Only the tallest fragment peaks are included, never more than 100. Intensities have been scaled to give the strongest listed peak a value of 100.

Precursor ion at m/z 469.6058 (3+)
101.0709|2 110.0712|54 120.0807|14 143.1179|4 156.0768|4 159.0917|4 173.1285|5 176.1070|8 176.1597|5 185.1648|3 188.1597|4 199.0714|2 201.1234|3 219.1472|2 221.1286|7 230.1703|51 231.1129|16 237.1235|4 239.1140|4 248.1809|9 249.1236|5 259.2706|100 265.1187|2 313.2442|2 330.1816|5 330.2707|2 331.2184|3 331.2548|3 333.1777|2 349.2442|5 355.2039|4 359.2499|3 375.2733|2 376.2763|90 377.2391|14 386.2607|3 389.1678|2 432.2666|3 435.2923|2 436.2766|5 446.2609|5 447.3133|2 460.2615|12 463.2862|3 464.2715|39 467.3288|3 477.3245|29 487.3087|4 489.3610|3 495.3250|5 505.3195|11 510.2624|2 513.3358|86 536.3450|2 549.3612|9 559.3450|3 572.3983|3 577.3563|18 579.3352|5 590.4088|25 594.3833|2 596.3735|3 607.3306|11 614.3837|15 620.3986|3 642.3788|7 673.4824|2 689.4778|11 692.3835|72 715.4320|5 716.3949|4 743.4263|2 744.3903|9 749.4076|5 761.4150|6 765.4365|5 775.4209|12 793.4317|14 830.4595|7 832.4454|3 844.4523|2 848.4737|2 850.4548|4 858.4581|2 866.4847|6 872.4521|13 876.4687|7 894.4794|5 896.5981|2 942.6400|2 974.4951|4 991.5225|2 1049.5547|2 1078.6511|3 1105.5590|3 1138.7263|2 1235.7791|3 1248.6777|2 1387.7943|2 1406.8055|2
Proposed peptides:
- [TMT6plex]-FSIDTTHK[TMT6plex] (99%)
Modified residues: a TMT 6/10/11-plex tag on the N-terminus and a TMT 6/10/11-plex tag on K8 | Calculated monoisotopic mass: 1405.7971 Da | Mass error: -1.1 ppm | Bond coverage: 7 of 7 | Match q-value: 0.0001 | From protein: Ribosome protection protein VmlR (vmlR, P39115) | Position in protein: 279-286
Marked peaks: 376.2763 -> y1 | 513.3358 -> y2 | 692.3835 -> b4 | 110.0712 -> immonium H | 230.1703 -> cleaved tag | 464.2715 -> b2 | 577.3563 -> b3 | 614.3837 -> y3 | 377.2391 -> b1 | 120.0807 -> immonium F | 793.4317 -> b5 | 775.4209 -> b5-H2O | 549.3612 -> a3 | 876.4687 -> b6-H2O | 830.4595 -> y5 | 866.4847 -> a6 | 436.2766 -> a2 | 173.1285 -> internal SI-CO | 495.3250 -> y2-H2O | 894.4794 -> b6 | 715.4320 -> y4 | 765.4365 -> a5 | 349.2442 -> a1 | 446.2609 -> b2-H2O | 239.1140 -> internal TH | 559.3450 -> b3-H2O | 596.3735 -> y3-H2O | 359.2499 -> y1-NH3 | 201.1234 -> internal SI | 1406.8055 -> parent

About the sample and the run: The sample was taken from Bacillus subtilis PY79. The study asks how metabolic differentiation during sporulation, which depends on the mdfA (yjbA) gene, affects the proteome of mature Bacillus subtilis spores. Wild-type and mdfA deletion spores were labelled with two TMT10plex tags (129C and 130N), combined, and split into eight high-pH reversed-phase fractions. Sample conditions: strain: PY79; material: mature spores; extract: high pH reversed-phase peptide fraction; fraction: 5. Digested with trypsin. Analysis was carried out on Orbitrap Fusion.